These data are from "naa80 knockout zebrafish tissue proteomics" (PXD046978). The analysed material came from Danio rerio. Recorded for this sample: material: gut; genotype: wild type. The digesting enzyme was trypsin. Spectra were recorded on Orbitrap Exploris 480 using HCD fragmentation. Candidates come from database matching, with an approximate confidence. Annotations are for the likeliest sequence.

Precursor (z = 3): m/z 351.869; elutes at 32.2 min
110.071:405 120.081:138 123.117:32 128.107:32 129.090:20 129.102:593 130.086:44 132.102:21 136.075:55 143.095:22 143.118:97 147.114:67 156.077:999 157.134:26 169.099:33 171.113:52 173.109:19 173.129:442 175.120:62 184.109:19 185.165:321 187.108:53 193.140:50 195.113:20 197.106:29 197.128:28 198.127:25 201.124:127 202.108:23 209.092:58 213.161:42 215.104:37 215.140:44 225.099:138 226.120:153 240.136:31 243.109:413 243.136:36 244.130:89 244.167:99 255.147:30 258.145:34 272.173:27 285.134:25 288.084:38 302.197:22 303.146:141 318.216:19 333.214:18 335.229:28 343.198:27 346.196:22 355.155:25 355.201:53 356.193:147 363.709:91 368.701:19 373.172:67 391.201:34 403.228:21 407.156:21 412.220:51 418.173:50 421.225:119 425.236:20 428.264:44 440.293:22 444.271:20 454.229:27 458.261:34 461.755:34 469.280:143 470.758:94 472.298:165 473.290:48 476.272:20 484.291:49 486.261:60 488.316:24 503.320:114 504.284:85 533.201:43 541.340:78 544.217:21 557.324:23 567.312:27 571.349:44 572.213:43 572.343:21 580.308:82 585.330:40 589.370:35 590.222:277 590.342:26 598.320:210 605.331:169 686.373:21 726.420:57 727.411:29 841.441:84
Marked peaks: y1 +H at 156.077; y2 +S at 243.109; y3 +I at 356.193; y4 +I at 469.280; y5 +E at 598.320; y6 +K at 726.420; y6++ at 363.709; y7 +D at 841.441; y7++ at 421.225; y8++ +V at 470.758; b2 +LV at 213.161; b5 +DKE at 585.330; y2-H2O at 225.099; y5-H2O at 580.308; y6-NH3++ at 355.201; y7-H2O++ at 412.220; y8-H2O++ at 461.755; b5-H2O at 567.312; a2 at 185.165; parent-NH3+++ at 346.196; int. IS-CO at 173.129; int. VD-CO at 187.108; int. IS at 201.124; int. VD at 215.104; int. EI-CO at 215.140; int. KE-H2O at 240.136; int. EI at 243.136; int. DK at 244.130; int. KE at 258.145; int. VDK at 343.198; int. DKE at 373.172; imm(H) at 110.071
Rank 1: LVDKEIISH
Confidence: high, 99%
PTMs: none
Formula: C47H80N12O15
Calculated monoisotopic mass: 1052.5866 Da
Share of listed intensity explained: 54%
Bonds covered: 8 of 8
Precursor neutral mass: 1052.585 Da
Peptide ends: one end was not made by the enzyme